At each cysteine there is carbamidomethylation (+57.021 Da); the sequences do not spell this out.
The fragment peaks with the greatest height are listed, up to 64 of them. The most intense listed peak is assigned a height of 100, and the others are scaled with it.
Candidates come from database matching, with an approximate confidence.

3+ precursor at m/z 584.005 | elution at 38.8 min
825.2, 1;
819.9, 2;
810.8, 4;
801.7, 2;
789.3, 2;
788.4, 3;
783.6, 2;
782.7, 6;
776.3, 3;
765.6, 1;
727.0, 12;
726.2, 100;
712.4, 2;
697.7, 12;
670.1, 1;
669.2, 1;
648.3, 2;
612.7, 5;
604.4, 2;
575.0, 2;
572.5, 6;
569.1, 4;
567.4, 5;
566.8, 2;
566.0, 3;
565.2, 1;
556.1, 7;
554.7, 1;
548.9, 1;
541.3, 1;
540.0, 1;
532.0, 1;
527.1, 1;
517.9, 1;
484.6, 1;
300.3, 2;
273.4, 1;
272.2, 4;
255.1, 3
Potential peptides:
1) WLGGLLTNYKTISKR (75%)
2) WLGGILTNYKTISKR (20%)
Measured neutral mass: 1748.993 Da
Fragment matches under the best match:
m/z 272.2: a2+
m/z 300.3: b2+
m/z 556.1: y9++
m/z 697.7: y12++
m/z 726.2: y13++
m/z 782.7: y14++
m/z 788.4: b14++

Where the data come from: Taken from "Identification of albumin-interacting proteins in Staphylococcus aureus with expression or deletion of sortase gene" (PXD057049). Species of origin: Staphylococcus aureus. Cleavage enzyme: trypsin. These are CID spectra acquired on LTQ Orbitrap Elite. Expect fragment mass errors of up to 0.5 m/z.